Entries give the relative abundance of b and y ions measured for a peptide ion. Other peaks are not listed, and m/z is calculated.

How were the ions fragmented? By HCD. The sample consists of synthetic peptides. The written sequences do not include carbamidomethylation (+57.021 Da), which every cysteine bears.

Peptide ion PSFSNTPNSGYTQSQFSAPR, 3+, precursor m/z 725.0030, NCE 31
m/z=172.108, ab=16, annotation=y(3)++
m/z=175.119, ab=69, annotation=y(1)
m/z=185.092, ab=38, annotation=b(2)
m/z=272.172, ab=74, annotation=y(2)
m/z=332.160, ab=32, annotation=b(3)
m/z=343.209, ab=95, annotation=y(3)
m/z=353.188, ab=12, annotation=y(6)++
m/z=396.704, ab=4, annotation=y(7)++
m/z=419.193, ab=4, annotation=b(4)
m/z=430.241, ab=83, annotation=y(4)
m/z=511.257, ab=56, annotation=y(9)++
m/z=533.235, ab=14, annotation=b(5)
m/z=577.309, ab=97, annotation=y(5)
m/z=634.283, ab=43, annotation=b(6)
m/z=705.368, ab=48, annotation=y(6)
m/z=792.400, ab=100, annotation=y(7)
m/z=845.379, ab=15, annotation=b(8)
m/z=920.458, ab=63, annotation=y(8)
m/z=932.411, ab=7, annotation=b(9)
m/z=989.432, ab=12, annotation=b(10)
m/z=1021.506, ab=69, annotation=y(9)
m/z=1152.496, ab=6, annotation=b(11)
m/z=1184.569, ab=19, annotation=y(10)
m/z=1241.591, ab=7, annotation=y(11)

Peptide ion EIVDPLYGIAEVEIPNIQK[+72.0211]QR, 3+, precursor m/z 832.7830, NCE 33
m/z=175.119, ab=7, annotation=y(1)
m/z=243.134, ab=9, annotation=b(2)
m/z=303.178, ab=3, annotation=y(2)
m/z=342.202, ab=1, annotation=b(3)
m/z=457.229, ab=1, annotation=b(4)
m/z=478.270, ab=17, annotation=y(7)++
m/z=503.294, ab=5, annotation=y(3)
m/z=534.812, ab=2, annotation=y(8)++
m/z=631.352, ab=10, annotation=y(4)
m/z=667.366, ab=2, annotation=b(6)
m/z=744.436, ab=5, annotation=y(5)
m/z=830.429, ab=7, annotation=b(7)
m/z=858.479, ab=9, annotation=y(6)
m/z=887.451, ab=9, annotation=b(8)
m/z=955.532, ab=100, annotation=y(7)
m/z=1000.535, ab=6, annotation=b(9)
m/z=1068.616, ab=10, annotation=y(8)
m/z=1071.572, ab=3, annotation=b(10)
m/z=1197.659, ab=15, annotation=y(9)
m/z=1200.615, ab=7, annotation=b(11)
m/z=1296.727, ab=3, annotation=y(10)
m/z=1425.770, ab=2, annotation=y(11)
m/z=1496.807, ab=2, annotation=y(12)

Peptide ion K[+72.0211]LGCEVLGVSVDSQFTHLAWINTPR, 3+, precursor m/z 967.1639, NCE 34
m/z=175.119, ab=24, annotation=y(1)
m/z=272.172, ab=44, annotation=y(2)
m/z=314.207, ab=56, annotation=b(2)
m/z=371.229, ab=40, annotation=b(3)
m/z=373.219, ab=17, annotation=y(3)
m/z=487.262, ab=36, annotation=y(4)
m/z=554.307, ab=7, annotation=y(9)++
m/z=600.346, ab=45, annotation=y(5)
m/z=785.910, ab=31, annotation=y(13)++
m/z=786.426, ab=77, annotation=y(6)
m/z=843.423, ab=14, annotation=y(14)++
m/z=857.463, ab=100, annotation=y(7)
m/z=892.958, ab=6, annotation=y(15)++
m/z=936.474, ab=39, annotation=y(16)++
m/z=965.472, ab=56, annotation=b(17)++
m/z=970.547, ab=70, annotation=y(8)
m/z=986.008, ab=13, annotation=y(17)++
m/z=1014.518, ab=50, annotation=y(18)++
m/z=1071.061, ab=43, annotation=y(19)++
m/z=1107.606, ab=55, annotation=y(9)
m/z=1120.595, ab=17, annotation=y(20)++
m/z=1208.653, ab=51, annotation=y(10)
m/z=1355.722, ab=47, annotation=y(11)
m/z=1483.781, ab=10, annotation=y(12)
m/z=1570.812, ab=33, annotation=y(13)
m/z=1685.839, ab=29, annotation=y(14)
m/z=1784.908, ab=8, annotation=y(15)
m/z=1871.940, ab=27, annotation=y(16)
m/z=1929.938, ab=28, annotation=b(17)

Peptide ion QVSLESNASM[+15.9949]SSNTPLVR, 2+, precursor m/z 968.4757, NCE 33
m/z=175.119, ab=85, annotation=y(1)
m/z=228.134, ab=20, annotation=b(2)
m/z=274.187, ab=20, annotation=y(2)
m/z=315.166, ab=100, annotation=b(3)
m/z=387.271, ab=11, annotation=y(3)
m/z=428.250, ab=23, annotation=b(4)
m/z=554.277, ab=32, annotation=y(10)++
m/z=557.293, ab=58, annotation=b(5)
m/z=644.325, ab=29, annotation=b(6)

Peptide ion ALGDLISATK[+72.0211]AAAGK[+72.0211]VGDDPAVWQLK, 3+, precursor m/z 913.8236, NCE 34
m/z=147.113, ab=49, annotation=y(1)
m/z=185.128, ab=16, annotation=b(2)
m/z=242.150, ab=20, annotation=b(3)
m/z=260.197, ab=26, annotation=y(2)
m/z=357.177, ab=59, annotation=b(4)
m/z=388.255, ab=39, annotation=y(3)
m/z=470.261, ab=26, annotation=b(5)
m/z=574.335, ab=100, annotation=y(4)
m/z=628.348, ab=18, annotation=b(13)++
m/z=741.414, ab=18, annotation=b(8)
m/z=841.493, ab=73, annotation=y(7)
m/z=1071.547, ab=18, annotation=y(9)
m/z=1128.568, ab=79, annotation=y(10)
m/z=1227.637, ab=29, annotation=y(11)

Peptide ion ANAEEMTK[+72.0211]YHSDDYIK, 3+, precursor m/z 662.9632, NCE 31
m/z=147.113, ab=48, annotation=y(1)
m/z=186.087, ab=100, annotation=b(2)
m/z=257.124, ab=26, annotation=b(3)
m/z=260.197, ab=13, annotation=y(2)
m/z=386.167, ab=4, annotation=b(4)
m/z=423.260, ab=24, annotation=y(3)
m/z=439.206, ab=4, annotation=y(7)++
m/z=474.211, ab=1, annotation=b(8)++
m/z=515.210, ab=1, annotation=b(5)
m/z=520.738, ab=1, annotation=y(8)++
m/z=538.287, ab=10, annotation=y(4)
m/z=620.796, ab=10, annotation=y(9)++
m/z=653.314, ab=10, annotation=y(5)
m/z=671.320, ab=37, annotation=y(10)++
m/z=725.301, ab=1, annotation=b(12)++
m/z=736.840, ab=19, annotation=y(11)++
m/z=740.346, ab=18, annotation=y(6)
m/z=801.361, ab=29, annotation=y(12)++
m/z=865.883, ab=14, annotation=y(13)++
m/z=877.405, ab=40, annotation=y(7)
m/z=901.401, ab=21, annotation=y(14)++
m/z=958.423, ab=1, annotation=y(15)++
m/z=1040.468, ab=32, annotation=y(8)
m/z=1240.584, ab=9, annotation=y(9)
m/z=1247.536, ab=2, annotation=b(10)
m/z=1341.632, ab=10, annotation=y(10)
m/z=1472.673, ab=1, annotation=y(11)
m/z=1601.715, ab=1, annotation=y(12)

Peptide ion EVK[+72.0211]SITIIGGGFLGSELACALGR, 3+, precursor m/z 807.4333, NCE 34
m/z=175.119, ab=60, annotation=y(1)
m/z=229.118, ab=17, annotation=b(2)
m/z=232.140, ab=100, annotation=y(2)
m/z=345.224, ab=31, annotation=y(3)
m/z=416.262, ab=40, annotation=y(4)
m/z=429.234, ab=31, annotation=b(3)
m/z=675.845, ab=96, annotation=y(13)++
m/z=843.482, ab=23, annotation=b(7)
m/z=1033.510, ab=78, annotation=y(10)
m/z=1127.631, ab=23, annotation=b(11)

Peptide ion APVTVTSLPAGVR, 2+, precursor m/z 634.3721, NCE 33
m/z=169.097, ab=40, annotation=b(2)
m/z=175.119, ab=12, annotation=y(1)
m/z=268.166, ab=13, annotation=b(3)
m/z=369.213, ab=11, annotation=b(4)
m/z=402.246, ab=2, annotation=y(4)
m/z=450.269, ab=9, annotation=y(9)++
m/z=468.282, ab=4, annotation=b(5)
m/z=499.299, ab=30, annotation=y(5)
m/z=598.854, ab=1, annotation=y(12)++
m/z=612.383, ab=11, annotation=y(6)
m/z=699.415, ab=30, annotation=y(7)
m/z=800.462, ab=100, annotation=y(8)
m/z=899.531, ab=46, annotation=y(9)
m/z=1000.579, ab=82, annotation=y(10)
m/z=1099.647, ab=31, annotation=y(11)

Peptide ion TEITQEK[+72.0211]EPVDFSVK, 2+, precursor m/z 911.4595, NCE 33
m/z=147.113, ab=24, annotation=y(1)
m/z=231.098, ab=100, annotation=b(2)
m/z=246.181, ab=4, annotation=y(2)
m/z=333.213, ab=12, annotation=y(3)
m/z=344.182, ab=14, annotation=b(3)
m/z=445.229, ab=8, annotation=b(4)
m/z=480.282, ab=21, annotation=y(4)
m/z=595.309, ab=18, annotation=y(5)
m/z=614.309, ab=5, annotation=b(10)++
m/z=694.377, ab=7, annotation=y(6)
m/z=702.330, ab=9, annotation=b(6)
m/z=745.357, ab=7, annotation=b(12)++
m/z=791.430, ab=83, annotation=y(7)
m/z=902.447, ab=12, annotation=b(7)
m/z=920.472, ab=28, annotation=y(8)
m/z=1120.589, ab=18, annotation=y(9)
m/z=1249.631, ab=24, annotation=y(10)
m/z=1478.737, ab=18, annotation=y(12)

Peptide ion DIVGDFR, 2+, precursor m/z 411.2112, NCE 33
m/z=175.119, ab=12, annotation=y(1)
m/z=229.118, ab=13, annotation=b(2)
m/z=297.156, ab=1, annotation=y(5)++
m/z=322.187, ab=100, annotation=y(2)
m/z=437.214, ab=3, annotation=y(3)
m/z=494.236, ab=20, annotation=y(4)
m/z=593.304, ab=43, annotation=y(5)

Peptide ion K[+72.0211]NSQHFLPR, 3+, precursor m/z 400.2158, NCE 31
m/z=136.589, ab=1, annotation=y(2)++
m/z=175.119, ab=100, annotation=y(1)
m/z=266.666, ab=1, annotation=y(4)++
m/z=272.172, ab=92, annotation=y(2)
m/z=315.166, ab=34, annotation=b(2)
m/z=334.162, ab=16, annotation=b(5)++
m/z=335.195, ab=45, annotation=y(5)++
m/z=385.256, ab=50, annotation=y(3)
m/z=402.198, ab=14, annotation=b(3)
m/z=407.696, ab=4, annotation=b(6)++
m/z=442.741, ab=39, annotation=y(7)++
m/z=499.762, ab=53, annotation=y(8)++
m/z=530.257, ab=8, annotation=b(4)
m/z=532.324, ab=72, annotation=y(4)
m/z=667.316, ab=8, annotation=b(5)
m/z=669.383, ab=49, annotation=y(5)
m/z=797.442, ab=1, annotation=y(6)
m/z=814.384, ab=2, annotation=b(6)
m/z=884.474, ab=1, annotation=y(7)
m/z=927.468, ab=1, annotation=b(7)

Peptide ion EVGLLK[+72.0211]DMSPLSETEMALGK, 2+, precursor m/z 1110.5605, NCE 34
m/z=147.113, ab=22, annotation=y(1)
m/z=204.134, ab=39, annotation=y(2)
m/z=229.118, ab=18, annotation=b(2)
m/z=286.140, ab=69, annotation=b(3)
m/z=317.218, ab=34, annotation=y(3)
m/z=388.255, ab=34, annotation=y(4)
m/z=399.224, ab=40, annotation=b(4)
m/z=512.308, ab=16, annotation=b(5)
m/z=519.296, ab=34, annotation=y(5)
m/z=648.339, ab=22, annotation=y(6)
m/z=712.424, ab=7, annotation=b(6)
m/z=749.386, ab=29, annotation=y(7)
m/z=827.451, ab=6, annotation=b(7)
m/z=878.429, ab=12, annotation=y(8)
m/z=965.461, ab=34, annotation=y(9)
m/z=1175.598, ab=100, annotation=y(11)
m/z=1262.630, ab=50, annotation=y(12)
m/z=1393.670, ab=20, annotation=y(13)
m/z=1508.697, ab=49, annotation=y(14)
m/z=1708.813, ab=25, annotation=y(15)
m/z=1821.897, ab=6, annotation=y(16)

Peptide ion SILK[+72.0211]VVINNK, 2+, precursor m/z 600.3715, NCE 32
m/z=147.113, ab=71, annotation=y(1)
m/z=201.123, ab=100, annotation=b(2)
m/z=261.156, ab=36, annotation=y(2)
m/z=314.207, ab=52, annotation=b(3)
m/z=375.199, ab=45, annotation=y(3)
m/z=413.276, ab=30, annotation=b(7)++
m/z=443.771, ab=14, annotation=y(7)++
m/z=470.297, ab=2, annotation=b(8)++
m/z=488.283, ab=15, annotation=y(4)
m/z=500.313, ab=9, annotation=y(8)++
m/z=514.324, ab=8, annotation=b(4)
m/z=527.319, ab=4, annotation=b(9)++
m/z=587.351, ab=43, annotation=y(5)
m/z=613.392, ab=8, annotation=b(5)
m/z=686.420, ab=90, annotation=y(6)
m/z=886.536, ab=54, annotation=y(7)
m/z=999.620, ab=17, annotation=y(8)

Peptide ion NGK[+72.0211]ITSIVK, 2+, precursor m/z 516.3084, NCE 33
m/z=147.113, ab=31, annotation=y(1)
m/z=172.072, ab=12, annotation=b(2)
m/z=246.181, ab=27, annotation=y(2)
m/z=274.176, ab=2, annotation=y(5)++
m/z=359.265, ab=4, annotation=y(3)
m/z=372.188, ab=52, annotation=b(3)
m/z=430.776, ab=5, annotation=y(7)++
m/z=443.256, ab=1, annotation=b(8)++
m/z=446.297, ab=16, annotation=y(4)
m/z=485.272, ab=2, annotation=b(4)
m/z=547.345, ab=57, annotation=y(5)
m/z=660.429, ab=100, annotation=y(6)
m/z=673.352, ab=1, annotation=b(6)
m/z=860.545, ab=12, annotation=y(7)
m/z=917.567, ab=8, annotation=y(8)